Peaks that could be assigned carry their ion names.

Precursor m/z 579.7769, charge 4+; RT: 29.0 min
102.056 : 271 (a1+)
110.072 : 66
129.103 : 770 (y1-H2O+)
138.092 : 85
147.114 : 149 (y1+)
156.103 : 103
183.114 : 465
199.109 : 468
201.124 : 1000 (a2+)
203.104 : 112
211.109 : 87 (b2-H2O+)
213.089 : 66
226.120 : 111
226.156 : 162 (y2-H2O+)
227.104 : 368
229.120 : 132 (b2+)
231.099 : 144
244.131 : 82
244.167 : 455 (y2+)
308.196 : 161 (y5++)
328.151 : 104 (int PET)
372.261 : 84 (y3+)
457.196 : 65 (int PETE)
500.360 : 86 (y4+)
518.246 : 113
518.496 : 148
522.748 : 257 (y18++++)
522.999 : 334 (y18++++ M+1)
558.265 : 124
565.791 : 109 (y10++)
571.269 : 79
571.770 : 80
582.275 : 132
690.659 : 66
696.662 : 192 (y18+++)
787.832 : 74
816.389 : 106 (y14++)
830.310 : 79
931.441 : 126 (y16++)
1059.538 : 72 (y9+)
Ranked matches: {"EVPETEEEDKAAEEDDKKPK": "99%"}
Modifications: none; Explained intensity: 61%; Bond coverage: 10 of 19; Protein: Heat shock protein 90 homolog (HSP90, P46598); Protein's organism: Candida albicans; Observed mass: 2315.078 Da; Order not fixed by the main ion series: E1-V2, P3-E4, T5-E6, E7-K10, A12-D15

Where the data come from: Sample origin: Candida albicans. Sample details: material: isolated mitochondria; extract: FASP trypsin digest. Proteins were digested with trypsin. MS2 spectra: HCD, acquired on LTQ Orbitrap Elite.